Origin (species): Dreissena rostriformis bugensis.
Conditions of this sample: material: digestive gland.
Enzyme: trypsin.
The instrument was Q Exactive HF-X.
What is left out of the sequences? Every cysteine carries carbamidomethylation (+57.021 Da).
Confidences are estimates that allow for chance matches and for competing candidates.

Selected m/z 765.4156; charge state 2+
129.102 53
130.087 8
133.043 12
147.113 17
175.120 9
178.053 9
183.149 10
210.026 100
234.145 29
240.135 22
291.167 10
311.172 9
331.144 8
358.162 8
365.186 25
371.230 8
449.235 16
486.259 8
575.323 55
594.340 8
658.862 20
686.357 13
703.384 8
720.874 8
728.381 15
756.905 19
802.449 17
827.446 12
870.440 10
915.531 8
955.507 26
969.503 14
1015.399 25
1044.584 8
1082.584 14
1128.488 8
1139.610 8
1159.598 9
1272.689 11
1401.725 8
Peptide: KELDEIVQPIMSK
How sure: high
Chemical formula: C67H116N16O22S
Matched intensity: 57%
Neutral mass: 1528.817 Da
Order not shown by the fragments: P9-I10
Annotated peaks:
| m/z | ion |
|---|---|
| 575.32 | y5 |
| 129.10 | y1-H2O |
| 234.15 | y2 |
| 955.51 | b8 |
| 365.19 | y3 |
| 240.14 | b2-H2O |
| 756.91 | p-NH3 2+ |
| 147.11 | y1 |
| 802.45 | y7 |
| 728.38 | b6 |
| 686.36 | y6-NH3 |
| 827.45 | b7 |
| 1272.69 | y11 |
| 1159.60 | y10 |
| 130.09 | y1-NH3 |
| 486.26 | b4 |
| 358.16 | ELD internal |
| 1044.58 | y9 |
| 915.53 | y8 |
| 703.38 | y6 |
| 371.23 | b3 |
| 1401.73 | y12 |